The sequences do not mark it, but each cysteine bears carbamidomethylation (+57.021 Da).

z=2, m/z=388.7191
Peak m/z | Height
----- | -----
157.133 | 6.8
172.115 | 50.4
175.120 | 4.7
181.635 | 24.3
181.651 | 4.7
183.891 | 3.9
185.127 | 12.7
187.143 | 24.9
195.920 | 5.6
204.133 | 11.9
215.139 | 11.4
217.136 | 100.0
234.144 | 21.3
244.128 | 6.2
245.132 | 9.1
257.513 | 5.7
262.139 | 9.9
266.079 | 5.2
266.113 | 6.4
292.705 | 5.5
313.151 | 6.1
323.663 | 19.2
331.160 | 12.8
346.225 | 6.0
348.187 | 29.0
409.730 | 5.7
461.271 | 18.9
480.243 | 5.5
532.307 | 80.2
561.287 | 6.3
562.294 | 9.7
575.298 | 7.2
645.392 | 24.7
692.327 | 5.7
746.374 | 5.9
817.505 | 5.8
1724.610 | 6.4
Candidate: MIALNSK
Confidence: 99%
Alternatives: -
Mods: none; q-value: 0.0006; Organism: Saccharomyces cerevisiae; Observed mass: 775.424 Da
Fragment ions: y(2) at 234.14; y(3) at 348.19; y(4) at 461.27; y(5) at 532.31; y(6) at 645.39; b(2) at 245.13; y(3)-17 at 331.16; a(2) at 217.14; int IA-28 at 157.13; int IA at 185.13

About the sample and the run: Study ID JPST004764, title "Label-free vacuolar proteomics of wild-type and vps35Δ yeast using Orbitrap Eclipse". The biological material was derived from Saccharomyces cerevisiae. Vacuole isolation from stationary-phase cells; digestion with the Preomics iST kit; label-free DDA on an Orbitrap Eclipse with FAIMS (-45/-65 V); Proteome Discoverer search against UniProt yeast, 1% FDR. Digestion: trypsin. Data were collected with HCD fragmentation on Orbitrap Eclipse.